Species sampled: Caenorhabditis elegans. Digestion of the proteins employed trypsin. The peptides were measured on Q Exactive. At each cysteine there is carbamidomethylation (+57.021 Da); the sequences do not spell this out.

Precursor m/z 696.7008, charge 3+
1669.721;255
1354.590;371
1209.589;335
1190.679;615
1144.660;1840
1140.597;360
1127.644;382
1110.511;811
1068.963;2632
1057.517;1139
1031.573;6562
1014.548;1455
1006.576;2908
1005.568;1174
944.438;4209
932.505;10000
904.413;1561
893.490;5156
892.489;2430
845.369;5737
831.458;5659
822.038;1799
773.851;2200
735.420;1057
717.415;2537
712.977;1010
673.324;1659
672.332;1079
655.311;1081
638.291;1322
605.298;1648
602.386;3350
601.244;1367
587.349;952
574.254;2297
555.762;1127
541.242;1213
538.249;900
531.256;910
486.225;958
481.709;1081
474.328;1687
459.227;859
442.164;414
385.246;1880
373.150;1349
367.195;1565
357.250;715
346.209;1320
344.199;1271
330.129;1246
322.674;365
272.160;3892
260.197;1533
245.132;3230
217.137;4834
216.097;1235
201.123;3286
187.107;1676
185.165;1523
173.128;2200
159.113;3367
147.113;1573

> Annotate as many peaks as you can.
ion	m/z
y_1 +K	147.113
y_2 +L	260.197
y_4 +TI	474.328
y_6 +GA	602.386
y_7 +D	717.415
y_8 +N	831.458
y_9 +T	932.505
y_10 +V	1031.573
y_11 +I	1144.660
b_2 +ML	245.132
b_3 +V	344.199
b_4 +D	459.227
b_5 +D	574.254
b_6 +V	673.324
b_8 +GD	845.369
b_9 +V	944.438
b_10 +I	1057.517
y_10-NH3	1014.548
b_6-H2O	655.311
a_2	217.137
int(TN)	216.097
int(VDD)	330.129

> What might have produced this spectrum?
MLVDDVGDVIVTNDGATILK
Confidence in the match: almost certain
Another precursor seems to contribute: SLALISAFGALGAAK (2+, m/z 695.41): b_2 201.123, b_3 272.160, y_4 346.209, b_4 385.246, y_7 587.349, y_10 892.489, y_11 1005.568